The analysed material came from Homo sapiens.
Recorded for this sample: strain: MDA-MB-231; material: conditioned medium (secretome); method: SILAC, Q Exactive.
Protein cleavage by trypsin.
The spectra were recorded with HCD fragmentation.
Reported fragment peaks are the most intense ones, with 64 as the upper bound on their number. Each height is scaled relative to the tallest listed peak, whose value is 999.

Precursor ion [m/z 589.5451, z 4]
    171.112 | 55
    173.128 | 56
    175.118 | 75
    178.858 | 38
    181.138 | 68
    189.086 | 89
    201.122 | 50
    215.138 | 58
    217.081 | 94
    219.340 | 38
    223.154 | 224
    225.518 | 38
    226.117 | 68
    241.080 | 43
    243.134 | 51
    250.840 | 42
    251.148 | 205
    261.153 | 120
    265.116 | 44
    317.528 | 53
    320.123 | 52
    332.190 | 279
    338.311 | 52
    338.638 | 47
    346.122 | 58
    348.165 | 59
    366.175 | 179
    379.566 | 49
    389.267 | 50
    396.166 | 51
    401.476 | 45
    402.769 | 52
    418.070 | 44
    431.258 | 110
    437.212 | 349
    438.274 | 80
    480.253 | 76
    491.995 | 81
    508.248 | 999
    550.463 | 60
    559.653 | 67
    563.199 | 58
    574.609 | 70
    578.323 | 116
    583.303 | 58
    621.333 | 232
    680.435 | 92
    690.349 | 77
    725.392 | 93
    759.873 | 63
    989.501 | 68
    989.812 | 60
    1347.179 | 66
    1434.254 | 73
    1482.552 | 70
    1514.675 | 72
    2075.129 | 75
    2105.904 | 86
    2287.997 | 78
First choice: HIDAALSEENTGKTYFFVANK 99%
Error: -1.3 ppm
Explained intensity: 63%
Bonds covered: 12 of 20
Species: Homo sapiens
Order not fixed by the main ion series: H1-I2, S7-E8, E9-K13, T14-Y15, N20-K21
Fragment ions:
171.112  VA internal
173.128  LS-CO internal
189.086  SE-CO internal
201.122  LS internal
217.081  SE internal
223.154  a2
251.148  b2
261.153  y2
265.116  TY internal
332.190  y3
346.122  SEE internal
348.165  b3-H2O
366.175  b3
431.258  y4
437.212  b4
480.253  a5
508.248  b5
578.323  y5
621.333  b6
690.349  b7-H2O
725.392  y6
759.873  y13²⁺
989.501  y8